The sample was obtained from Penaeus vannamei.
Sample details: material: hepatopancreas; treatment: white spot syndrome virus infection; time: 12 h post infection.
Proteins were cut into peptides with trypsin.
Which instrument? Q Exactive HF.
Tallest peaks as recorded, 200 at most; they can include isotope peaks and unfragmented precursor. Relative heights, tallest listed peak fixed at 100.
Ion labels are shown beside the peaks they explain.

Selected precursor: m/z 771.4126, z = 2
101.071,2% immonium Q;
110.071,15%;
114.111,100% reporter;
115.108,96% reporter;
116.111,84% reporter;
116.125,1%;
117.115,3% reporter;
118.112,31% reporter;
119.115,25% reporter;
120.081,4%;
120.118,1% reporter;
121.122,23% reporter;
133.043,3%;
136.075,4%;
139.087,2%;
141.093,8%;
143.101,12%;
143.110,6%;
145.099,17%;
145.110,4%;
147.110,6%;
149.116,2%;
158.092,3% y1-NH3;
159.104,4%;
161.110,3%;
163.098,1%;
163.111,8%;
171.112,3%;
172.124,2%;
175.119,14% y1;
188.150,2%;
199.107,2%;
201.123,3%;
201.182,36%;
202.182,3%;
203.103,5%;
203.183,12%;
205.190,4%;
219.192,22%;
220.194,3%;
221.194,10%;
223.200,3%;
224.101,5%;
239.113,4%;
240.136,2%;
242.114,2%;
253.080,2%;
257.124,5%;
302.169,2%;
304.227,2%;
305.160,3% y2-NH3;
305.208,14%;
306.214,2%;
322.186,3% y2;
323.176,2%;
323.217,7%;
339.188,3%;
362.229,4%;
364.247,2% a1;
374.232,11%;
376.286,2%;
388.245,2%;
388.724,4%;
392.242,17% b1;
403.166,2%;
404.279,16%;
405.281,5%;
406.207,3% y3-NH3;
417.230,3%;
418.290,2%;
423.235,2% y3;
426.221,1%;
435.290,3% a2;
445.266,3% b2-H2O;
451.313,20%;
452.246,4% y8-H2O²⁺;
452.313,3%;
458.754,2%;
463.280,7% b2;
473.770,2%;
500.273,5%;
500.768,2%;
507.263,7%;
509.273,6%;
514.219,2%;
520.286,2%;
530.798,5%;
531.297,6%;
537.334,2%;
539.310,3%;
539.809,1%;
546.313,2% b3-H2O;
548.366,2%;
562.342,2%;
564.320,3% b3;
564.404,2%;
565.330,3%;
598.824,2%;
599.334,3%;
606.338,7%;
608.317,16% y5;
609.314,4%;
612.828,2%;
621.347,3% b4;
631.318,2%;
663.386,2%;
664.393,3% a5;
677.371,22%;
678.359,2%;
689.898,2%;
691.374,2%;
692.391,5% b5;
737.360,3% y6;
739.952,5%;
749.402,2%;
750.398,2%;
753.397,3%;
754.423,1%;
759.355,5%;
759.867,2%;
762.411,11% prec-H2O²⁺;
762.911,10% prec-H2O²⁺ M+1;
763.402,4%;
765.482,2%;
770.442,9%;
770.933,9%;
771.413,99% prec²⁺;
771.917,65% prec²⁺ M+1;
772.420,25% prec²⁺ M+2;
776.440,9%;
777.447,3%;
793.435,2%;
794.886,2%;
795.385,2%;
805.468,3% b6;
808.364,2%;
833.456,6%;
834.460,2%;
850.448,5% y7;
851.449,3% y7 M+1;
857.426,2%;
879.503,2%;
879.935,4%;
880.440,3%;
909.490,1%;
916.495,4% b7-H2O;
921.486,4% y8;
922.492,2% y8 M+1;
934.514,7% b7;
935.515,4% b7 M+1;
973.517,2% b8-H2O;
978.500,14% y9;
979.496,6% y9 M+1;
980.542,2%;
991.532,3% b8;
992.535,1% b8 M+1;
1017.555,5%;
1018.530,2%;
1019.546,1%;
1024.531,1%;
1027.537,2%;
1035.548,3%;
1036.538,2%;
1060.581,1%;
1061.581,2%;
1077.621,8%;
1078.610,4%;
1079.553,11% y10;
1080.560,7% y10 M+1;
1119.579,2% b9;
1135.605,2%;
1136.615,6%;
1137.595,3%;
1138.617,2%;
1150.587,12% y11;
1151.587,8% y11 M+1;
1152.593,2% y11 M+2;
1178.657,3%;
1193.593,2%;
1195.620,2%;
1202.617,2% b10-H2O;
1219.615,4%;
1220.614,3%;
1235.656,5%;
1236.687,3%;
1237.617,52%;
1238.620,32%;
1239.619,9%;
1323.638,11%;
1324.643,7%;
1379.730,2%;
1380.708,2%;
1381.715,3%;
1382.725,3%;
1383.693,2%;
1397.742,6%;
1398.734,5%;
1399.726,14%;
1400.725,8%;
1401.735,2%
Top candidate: (itraq8)-SATGALEGQTFR (99%)
Elemental formula: C59[13C]7H108N19[15N]O22
Calculated monoisotopic mass: 1540.8152 Da
Bonds covered: 11 of 11
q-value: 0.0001
Protein match: Cathepsin L (C7M84_020038, A0A423SD78)
Observed mass: 1540.811 Da
Stretches of unproven order: none